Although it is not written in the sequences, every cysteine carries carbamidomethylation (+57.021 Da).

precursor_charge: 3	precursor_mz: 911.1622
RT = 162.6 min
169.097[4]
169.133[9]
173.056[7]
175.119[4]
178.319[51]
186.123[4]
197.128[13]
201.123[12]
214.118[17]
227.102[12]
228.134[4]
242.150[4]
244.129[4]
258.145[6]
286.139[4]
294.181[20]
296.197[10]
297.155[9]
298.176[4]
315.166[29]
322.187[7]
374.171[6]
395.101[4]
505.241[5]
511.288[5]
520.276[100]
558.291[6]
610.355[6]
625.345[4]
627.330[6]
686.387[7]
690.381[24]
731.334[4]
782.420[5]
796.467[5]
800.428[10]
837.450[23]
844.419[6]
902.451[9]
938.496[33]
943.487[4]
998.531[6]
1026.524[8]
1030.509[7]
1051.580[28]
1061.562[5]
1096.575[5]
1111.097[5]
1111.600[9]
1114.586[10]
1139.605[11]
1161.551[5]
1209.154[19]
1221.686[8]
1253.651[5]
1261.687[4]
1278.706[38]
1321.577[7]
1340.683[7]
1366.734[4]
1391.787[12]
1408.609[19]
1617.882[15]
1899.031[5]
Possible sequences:
1. GGVTPVVFDKNPEIGGLLTFGIPEFK: 0.99
Mods: none
Molecular formula: C129H199N29O36
Precursor error: +0.6 ppm
Explained intensity: 71%
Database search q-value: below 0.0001
Annotation: 169.133 -> internal PV-CO | 186.123 -> a3 | 197.128 -> internal PV | 201.123 -> internal VT | 214.118 -> b3 | 227.102 -> internal PE | 228.134 -> internal IGG | 244.129 -> internal DK | 258.145 -> internal GVT | 294.181 -> y2 | 296.197 -> internal PVV | 297.155 -> b4-H2O | 298.176 -> internal VTP | 315.166 -> b4 | 374.171 -> internal PEF | 505.241 -> internal FDKN | 511.288 -> b6 | 520.276 -> y4 | 558.291 -> internal PVVFD | 610.355 -> b7 | 686.387 -> internal PVVFDK | 690.381 -> y6 | 837.450 -> y7 | 938.496 -> y8 | 1051.580 -> y9 | 1061.562 -> y19++ | 1096.575 -> b11-H2O | 1111.097 -> y20++ | 1111.600 -> y20++ isotope | 1114.586 -> b11 | 1209.154 -> y22++ | 1221.686 -> y11 | 1261.687 -> y12-NH3 | 1278.706 -> y12 | 1340.683 -> b13 | 1391.787 -> y13 | 1617.882 -> y15

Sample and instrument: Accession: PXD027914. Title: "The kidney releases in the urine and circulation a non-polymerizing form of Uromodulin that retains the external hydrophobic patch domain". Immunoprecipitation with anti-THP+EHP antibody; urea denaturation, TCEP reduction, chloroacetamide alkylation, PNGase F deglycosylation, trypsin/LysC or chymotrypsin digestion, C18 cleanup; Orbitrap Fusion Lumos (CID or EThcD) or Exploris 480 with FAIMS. The sample: organism: Homo sapiens; method: Orbitrap Fusion Lumos, trypsin digest, EThcD. enzyme=trypsin. Ions fragmented via HCD.